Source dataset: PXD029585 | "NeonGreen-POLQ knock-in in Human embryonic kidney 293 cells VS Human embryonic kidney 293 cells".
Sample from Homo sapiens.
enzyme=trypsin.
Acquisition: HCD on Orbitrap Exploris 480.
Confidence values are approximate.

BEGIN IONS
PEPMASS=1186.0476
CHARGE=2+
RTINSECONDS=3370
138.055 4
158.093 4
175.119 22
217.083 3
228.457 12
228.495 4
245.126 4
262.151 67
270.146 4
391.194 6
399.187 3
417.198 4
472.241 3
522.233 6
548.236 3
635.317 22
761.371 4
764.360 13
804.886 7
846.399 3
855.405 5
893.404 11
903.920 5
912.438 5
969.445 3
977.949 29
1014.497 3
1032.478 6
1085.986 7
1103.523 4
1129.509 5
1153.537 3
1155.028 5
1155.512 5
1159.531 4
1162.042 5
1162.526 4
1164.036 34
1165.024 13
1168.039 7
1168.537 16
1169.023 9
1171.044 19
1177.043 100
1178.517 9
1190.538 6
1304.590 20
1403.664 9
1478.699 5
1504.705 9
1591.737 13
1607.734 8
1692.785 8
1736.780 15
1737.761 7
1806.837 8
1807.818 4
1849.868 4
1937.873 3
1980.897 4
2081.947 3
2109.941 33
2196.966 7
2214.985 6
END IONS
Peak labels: y1 = 175.119; y2 = 262.151; y3 = 391.194; y4 = 522.233; y5 = 635.317; y6 = 764.360; y7 = 893.404; y13^2 = 761.371; y14^2 = 804.886; y15^2 = 855.405; y16^2 = 912.438; y17^2 = 977.949; y19^2 = 1085.986; y20^2 = 1129.509; b4 = 417.198; b5 = 548.236; b14 = 1478.699; b15 = 1607.734; b16 = 1736.780; b17 = 1849.868; b18 = 1980.897; b19 = 2109.941; b20 = 2196.966; y1-NH3 = 158.093; y2-NH3 = 245.126; y9-NH3 = 1103.523; y10-NH3 = 1190.538; y12-NH3 = 1403.664; y13-NH3 = 1504.705; y14-NH3 = 1591.737; y15-NH3 = 1692.785; y15-H2O^2 = 846.399; y16-NH3 = 1806.837; y16-NH3^2 = 903.920; y17-NH3 = 1937.873; y17-NH3^2 = 969.445; b3-H2O = 270.146; b4-H2O = 399.187; b13-H2O = 1304.590; a19 = 2081.947; precursor-H2O^2 = 1177.043; int SE = 217.083
Proposed peptide: LSSEMNTSTVNSAREELMESR (near certain)
PTMs: none | Molecular formula: C93H159N29O39S2 | Calculated mass: 2370.0791 Da | Error: +0.6 ppm | Organism: Homo sapiens | Order not shown by the fragments: S3-E4, T9-R14